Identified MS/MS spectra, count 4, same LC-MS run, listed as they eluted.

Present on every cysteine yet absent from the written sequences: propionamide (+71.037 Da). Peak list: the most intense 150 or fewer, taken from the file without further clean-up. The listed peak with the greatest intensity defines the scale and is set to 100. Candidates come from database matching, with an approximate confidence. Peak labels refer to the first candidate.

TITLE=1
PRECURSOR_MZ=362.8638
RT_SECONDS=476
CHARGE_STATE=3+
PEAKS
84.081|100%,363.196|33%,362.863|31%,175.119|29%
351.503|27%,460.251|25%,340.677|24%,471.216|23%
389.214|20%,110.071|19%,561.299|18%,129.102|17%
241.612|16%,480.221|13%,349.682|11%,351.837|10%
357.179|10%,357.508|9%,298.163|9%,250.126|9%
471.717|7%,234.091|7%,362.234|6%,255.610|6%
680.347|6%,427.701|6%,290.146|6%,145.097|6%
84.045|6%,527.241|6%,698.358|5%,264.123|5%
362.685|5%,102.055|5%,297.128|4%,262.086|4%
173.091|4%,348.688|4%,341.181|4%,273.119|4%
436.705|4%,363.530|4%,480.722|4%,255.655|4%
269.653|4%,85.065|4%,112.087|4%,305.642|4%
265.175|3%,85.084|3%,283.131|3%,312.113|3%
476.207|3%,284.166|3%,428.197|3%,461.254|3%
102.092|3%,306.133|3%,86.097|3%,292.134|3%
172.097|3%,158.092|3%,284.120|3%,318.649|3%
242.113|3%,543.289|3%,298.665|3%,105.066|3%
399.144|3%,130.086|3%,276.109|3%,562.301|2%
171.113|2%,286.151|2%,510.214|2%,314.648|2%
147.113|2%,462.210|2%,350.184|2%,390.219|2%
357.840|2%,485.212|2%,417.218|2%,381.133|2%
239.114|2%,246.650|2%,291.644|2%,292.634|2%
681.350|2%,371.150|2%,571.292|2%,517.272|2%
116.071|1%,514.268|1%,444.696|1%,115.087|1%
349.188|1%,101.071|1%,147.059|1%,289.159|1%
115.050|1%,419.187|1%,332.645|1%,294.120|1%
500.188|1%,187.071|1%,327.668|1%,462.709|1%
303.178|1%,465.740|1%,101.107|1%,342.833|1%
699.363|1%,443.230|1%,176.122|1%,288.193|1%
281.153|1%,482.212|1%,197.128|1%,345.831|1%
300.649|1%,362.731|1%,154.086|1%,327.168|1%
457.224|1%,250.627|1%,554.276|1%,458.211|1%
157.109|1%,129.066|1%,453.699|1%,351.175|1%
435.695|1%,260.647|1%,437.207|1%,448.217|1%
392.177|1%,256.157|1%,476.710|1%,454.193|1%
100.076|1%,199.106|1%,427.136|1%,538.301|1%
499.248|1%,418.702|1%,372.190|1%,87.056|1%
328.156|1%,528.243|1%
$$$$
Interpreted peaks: [(175.119, "y1+ +R"), (303.178, "y2+ +Q"), (417.218, "y3+ +N"), (465.740, "y7++"), (157.109, "b2++ +RR"), (571.292, "b4+ +EE"), (286.151, "b4++"), (158.092, "y1-NH3+"), (457.224, "y7-NH3++"), (327.168, "b5-NH3++"), (448.217, "b7-NH3++"), (362.863, "precursor+++"), (84.045, "Imm-E-H2O"), (87.056, "Imm-N"), (101.071, "Imm-Q"), (102.055, "Imm-E"), (112.087, "Imm-R-NH3"), (176.122, "y1+ iso1"), (363.196, "precursor+++ iso1"), (363.530, "precursor+++ iso2")]
Top hit: RREEVNQR (strong, 90%)
Molecular formula: C42H75N19O15; Bond coverage: 6 of 7; Protein match: Nuclear receptor-binding protein (NRBP1, A0AAA9S957); Location: 67-74; Order not shown by the fragments: none
Probably co-isolated: KSCHTAVDR, charge 3, m/z 363.18; its peaks: y2+ 290.146, y3+ 389.214, y4+ 460.251, b4+ 527.241, y5+ 561.299, y6+ 698.358

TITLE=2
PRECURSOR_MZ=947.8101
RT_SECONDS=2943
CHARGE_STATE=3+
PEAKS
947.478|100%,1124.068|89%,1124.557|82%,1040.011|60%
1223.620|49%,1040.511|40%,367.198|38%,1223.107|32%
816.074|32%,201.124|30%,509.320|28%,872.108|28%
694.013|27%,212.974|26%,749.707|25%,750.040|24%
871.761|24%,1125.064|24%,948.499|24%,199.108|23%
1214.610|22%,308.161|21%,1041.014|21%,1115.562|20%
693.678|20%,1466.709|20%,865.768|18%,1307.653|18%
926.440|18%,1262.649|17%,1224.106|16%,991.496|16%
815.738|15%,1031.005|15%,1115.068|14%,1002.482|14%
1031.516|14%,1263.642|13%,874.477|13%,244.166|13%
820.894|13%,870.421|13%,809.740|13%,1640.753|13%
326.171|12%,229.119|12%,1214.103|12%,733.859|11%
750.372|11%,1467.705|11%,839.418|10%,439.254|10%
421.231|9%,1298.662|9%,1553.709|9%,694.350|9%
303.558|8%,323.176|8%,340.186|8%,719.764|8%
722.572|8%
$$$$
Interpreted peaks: [(244.166, "y2+ +PK"), (509.320, "y4+ +HK"), (1466.709, "y13+"), (733.859, "y13++"), (1640.753, "y15+ +SS"), (820.894, "y15++"), (870.421, "y16++ +V"), (991.496, "y18++ +LE"), (1040.011, "y19++ +P"), (1124.068, "y21++ +PA"), (1223.107, "y23++ +PT"), (839.418, "y24+++ +A"), (229.119, "b2+ +EV"), (326.171, "b3+ +P"), (926.440, "y17-NH3++"), (1031.005, "y19-H2O++"), (1115.068, "y21-H2O++"), (1214.103, "y23-H2O++"), (1214.610, "y23-NH3++"), (1298.662, "y25-NH3++"), (308.161, "b3-H2O+"), (201.124, "a2+"), (199.108, "int(PT)"), (340.186, "int(PLE)"), (367.198, "int(PAPT)"), (439.254, "int(PLEV)"), (1040.511, "y19++ iso1"), (1041.014, "y19++ iso2"), (1115.562, "y21-H2O++ iso1"), (1223.620, "y23++ iso1"), (1467.705, "y13+ iso1")]
Top hit: EVPAPTPAPLEVSSPETTEEVGDHKPK (strong, 90%)
Molecular formula: C124H197N31O45; Bond coverage: 11 of 26; Protein match: Na(+)/H(+) exchange regulatory cofactor NHE-RF3 (PDZK1, Q3T0X8); Location: 350-376; Order not shown by the fragments: E1-V2, P5-T6, P7-A8, L10-E11, P15-D23, H24-K25, P26-K27

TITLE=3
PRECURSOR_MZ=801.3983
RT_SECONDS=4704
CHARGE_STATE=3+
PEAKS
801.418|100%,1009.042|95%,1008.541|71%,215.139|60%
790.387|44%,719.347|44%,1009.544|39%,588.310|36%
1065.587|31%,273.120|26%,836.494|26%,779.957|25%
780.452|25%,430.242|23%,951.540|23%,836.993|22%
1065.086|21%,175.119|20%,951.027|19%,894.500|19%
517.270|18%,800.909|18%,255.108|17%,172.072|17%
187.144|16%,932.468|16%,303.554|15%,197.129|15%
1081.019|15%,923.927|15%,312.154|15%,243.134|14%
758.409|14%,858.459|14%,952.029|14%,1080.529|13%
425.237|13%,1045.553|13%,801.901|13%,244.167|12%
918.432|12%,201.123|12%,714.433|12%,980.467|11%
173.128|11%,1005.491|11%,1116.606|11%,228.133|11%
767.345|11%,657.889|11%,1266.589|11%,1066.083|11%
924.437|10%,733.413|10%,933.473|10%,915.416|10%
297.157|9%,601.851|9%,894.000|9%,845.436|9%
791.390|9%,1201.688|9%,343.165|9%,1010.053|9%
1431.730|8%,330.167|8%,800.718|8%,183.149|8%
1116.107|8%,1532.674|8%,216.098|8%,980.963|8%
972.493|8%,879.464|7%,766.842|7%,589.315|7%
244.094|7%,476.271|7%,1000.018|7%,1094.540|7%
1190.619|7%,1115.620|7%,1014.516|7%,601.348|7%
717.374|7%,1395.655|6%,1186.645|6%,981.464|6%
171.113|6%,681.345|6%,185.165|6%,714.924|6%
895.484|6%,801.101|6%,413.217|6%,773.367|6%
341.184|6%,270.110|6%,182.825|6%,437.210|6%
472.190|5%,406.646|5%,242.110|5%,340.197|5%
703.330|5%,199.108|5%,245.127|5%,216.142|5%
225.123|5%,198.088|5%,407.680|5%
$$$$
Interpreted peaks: [(175.119, "y1+ +R"), (430.242, "y4+ +PAS"), (517.270, "y5+ +S"), (588.310, "y6+ +A"), (719.347, "y7+ +M"), (790.387, "y8+ +A"), (918.432, "y9+ +Q"), (1005.491, "y10+ +S"), (1266.589, "y12+ +NF"), (1395.655, "y13+ +E"), (1532.674, "y14+ +H"), (766.842, "y14++"), (923.927, "y17++ +NSI"), (980.467, "y18++ +L"), (1080.529, "y20++ +SL"), (243.134, "b2+ +EI"), (330.167, "b3+ +S"), (245.127, "y2-NH3+"), (413.217, "y4-NH3+"), (773.367, "y8-NH3+"), (915.416, "y17-NH3++"), (225.123, "b2-H2O+"), (312.154, "b3-H2O+"), (425.237, "b4-H2O+"), (215.139, "a2+"), (216.142, "a2+ iso1"), (589.315, "y6+ iso1"), (767.345, "y14++ iso1"), (791.390, "y8+ iso1"), (980.963, "y18++ iso1"), (981.464, "y18++ iso2")]
Top hit: EISLLNSIHENFSQAMASPASR (very strong, 99%)
Molecular formula: C102H164N30O35S; Bond coverage: 15 of 21; Protein match: Coiled-coil domain-containing protein 93 (CCDC93, A0AAA9RRF6); Location: 595-616; Order not shown by the fragments: E1-I2, N6-I8, N11-F12, P19-S21

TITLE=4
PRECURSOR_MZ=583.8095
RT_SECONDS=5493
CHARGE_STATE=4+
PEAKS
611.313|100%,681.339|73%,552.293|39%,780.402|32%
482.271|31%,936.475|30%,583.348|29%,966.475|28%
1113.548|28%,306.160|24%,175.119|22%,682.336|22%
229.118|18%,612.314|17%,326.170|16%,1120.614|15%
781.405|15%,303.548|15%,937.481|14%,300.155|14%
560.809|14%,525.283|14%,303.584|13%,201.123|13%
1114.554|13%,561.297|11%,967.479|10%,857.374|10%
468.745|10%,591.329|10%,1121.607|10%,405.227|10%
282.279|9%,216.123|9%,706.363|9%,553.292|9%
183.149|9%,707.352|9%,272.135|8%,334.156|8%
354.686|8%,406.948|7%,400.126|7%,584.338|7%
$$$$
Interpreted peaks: [(175.119, "y1+ +R"), (306.160, "y2+ +M"), (405.227, "y3+ +V"), (552.293, "y4+ +F"), (681.339, "y5+ +E"), (780.402, "y6+ +V"), (966.475, "y7+ +W"), (1113.548, "y8+ +F"), (272.135, "b2+ +DR"), (482.271, "b4+ +PI"), (611.313, "b5+ +E"), (354.686, "b6++ +P"), (936.475, "b8+ +LD"), (468.745, "b8++"), (525.283, "b9++ +L"), (1120.614, "b10+ +A"), (560.809, "b10++"), (201.123, "int(LD-CO)"), (229.118, "int(LD)"), (300.155, "int(DLA)"), (326.170, "int(PLD)"), (334.156, "int(FW)"), (553.292, "y4+ iso1"), (612.314, "b5+ iso1"), (682.336, "y5+ iso1"), (781.405, "y6+ iso1"), (937.481, "b8+ iso1"), (967.479, "y7+ iso1"), (1114.554, "y8+ iso1")]
Top hit: DRPIEPLDLAVFWVEFVMR (very strong, 99%)
Molecular formula: C110H166N26O28S; Bond coverage: 15 of 18; Order not shown by the fragments: D1-R2, P3-I4, L7-D8

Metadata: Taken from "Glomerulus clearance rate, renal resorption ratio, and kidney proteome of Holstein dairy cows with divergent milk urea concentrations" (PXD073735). Taxonomy: Bos taurus. Experimental condition: strain: German Holstein; material: kidney cortex and medulla; medium: total mixed ration, 15% crude protein. The protease here was trypsin. Spectrometer: Q Exactive HF.